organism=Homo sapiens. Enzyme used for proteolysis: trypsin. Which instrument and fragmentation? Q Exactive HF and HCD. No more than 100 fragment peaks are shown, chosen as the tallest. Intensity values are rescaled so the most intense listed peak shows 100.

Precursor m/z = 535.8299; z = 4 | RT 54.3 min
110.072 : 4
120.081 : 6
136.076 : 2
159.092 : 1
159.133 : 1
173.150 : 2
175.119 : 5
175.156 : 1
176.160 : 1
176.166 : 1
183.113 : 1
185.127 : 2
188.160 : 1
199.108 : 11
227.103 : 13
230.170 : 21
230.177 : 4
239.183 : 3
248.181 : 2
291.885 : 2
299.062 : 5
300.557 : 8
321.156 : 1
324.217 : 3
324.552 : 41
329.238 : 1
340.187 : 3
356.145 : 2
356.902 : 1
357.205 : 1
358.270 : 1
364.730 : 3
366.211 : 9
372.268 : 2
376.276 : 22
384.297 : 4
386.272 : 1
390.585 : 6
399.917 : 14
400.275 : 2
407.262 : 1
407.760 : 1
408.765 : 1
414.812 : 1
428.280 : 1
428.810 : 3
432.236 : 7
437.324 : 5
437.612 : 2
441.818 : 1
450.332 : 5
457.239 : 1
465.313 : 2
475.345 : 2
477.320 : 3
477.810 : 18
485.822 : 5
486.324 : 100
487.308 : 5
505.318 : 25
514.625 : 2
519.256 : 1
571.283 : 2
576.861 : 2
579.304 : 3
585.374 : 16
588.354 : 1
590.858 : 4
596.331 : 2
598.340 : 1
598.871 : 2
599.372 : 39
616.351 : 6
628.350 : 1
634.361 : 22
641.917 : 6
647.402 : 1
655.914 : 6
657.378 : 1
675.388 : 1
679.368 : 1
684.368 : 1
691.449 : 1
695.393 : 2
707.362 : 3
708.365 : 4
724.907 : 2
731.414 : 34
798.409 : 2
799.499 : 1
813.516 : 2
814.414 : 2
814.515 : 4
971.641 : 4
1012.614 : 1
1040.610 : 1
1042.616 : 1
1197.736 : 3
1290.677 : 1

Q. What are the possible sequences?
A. [TMT6plex]-RK[TMT6plex]LDPEIVPEEK[TMT6plex] - confident

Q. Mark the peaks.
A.
199.108 PE-CO internal
227.103 PE internal
230.170 tag ion
324.552 b(4)+++
340.187 PEI internal
356.145 PEE internal
356.902 b(5)+++
357.205 y(4)-H2O++
366.211 y(4)++
372.268 b(2)++
376.276 y(1)
386.272 b(1)
399.917 b(6)+++
428.810 b(3)++
437.612 b(7)+++
477.320 b(4)-H2O++
477.810 b(4)-NH3++
486.324 b(4)++
487.308 y(2)-H2O
505.318 y(2)
590.858 b(6)-NH3++
599.372 b(6)++
616.351 y(3)-H2O
634.361 y(3)
647.402 b(7)-NH3++
655.914 b(7)++
731.414 y(4)
971.641 b(4)
1197.736 b(6)

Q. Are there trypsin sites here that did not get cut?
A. 2: after R1 and K2.

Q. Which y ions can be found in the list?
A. y1, y2, y3 and y4.

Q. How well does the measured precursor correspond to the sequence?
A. Calculated m/z: 535.8291; error: +1.5 ppm.